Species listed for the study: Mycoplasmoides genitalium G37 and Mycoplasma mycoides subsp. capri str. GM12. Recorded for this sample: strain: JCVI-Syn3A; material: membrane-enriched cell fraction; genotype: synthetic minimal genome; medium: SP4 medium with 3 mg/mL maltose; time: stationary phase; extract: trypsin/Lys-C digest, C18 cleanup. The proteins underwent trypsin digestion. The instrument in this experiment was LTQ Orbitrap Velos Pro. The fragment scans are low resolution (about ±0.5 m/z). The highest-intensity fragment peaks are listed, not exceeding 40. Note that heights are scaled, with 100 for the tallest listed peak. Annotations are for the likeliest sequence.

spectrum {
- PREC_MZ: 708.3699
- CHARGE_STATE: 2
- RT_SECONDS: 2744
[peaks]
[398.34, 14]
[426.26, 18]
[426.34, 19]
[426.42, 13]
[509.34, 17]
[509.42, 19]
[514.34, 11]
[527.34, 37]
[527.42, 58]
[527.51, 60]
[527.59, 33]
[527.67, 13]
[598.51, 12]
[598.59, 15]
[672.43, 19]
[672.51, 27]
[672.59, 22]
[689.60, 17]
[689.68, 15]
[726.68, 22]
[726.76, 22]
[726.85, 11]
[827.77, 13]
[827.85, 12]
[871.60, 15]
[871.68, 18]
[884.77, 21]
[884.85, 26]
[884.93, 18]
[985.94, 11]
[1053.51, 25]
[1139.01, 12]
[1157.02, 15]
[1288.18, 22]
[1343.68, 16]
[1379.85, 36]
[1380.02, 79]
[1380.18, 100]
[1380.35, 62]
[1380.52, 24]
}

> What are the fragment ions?
527.51: y5; 598.59: y6; 726.68: y8; 827.77: y9; 884.85: y10; 985.94: y11; 1157.02: y14; 509.42: y5-18; 514.34: b7-18; 672.51: b9-18; 871.68: b12-18

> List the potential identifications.
1. AGMGGGTGTGAAPVIAK	firm

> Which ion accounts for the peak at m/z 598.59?
Peak m/z 598.59 -> y6: the last 6 residues (APVIAK), charge 1+.

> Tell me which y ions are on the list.
y5, y6, y8, y9, y10, y11 and y14.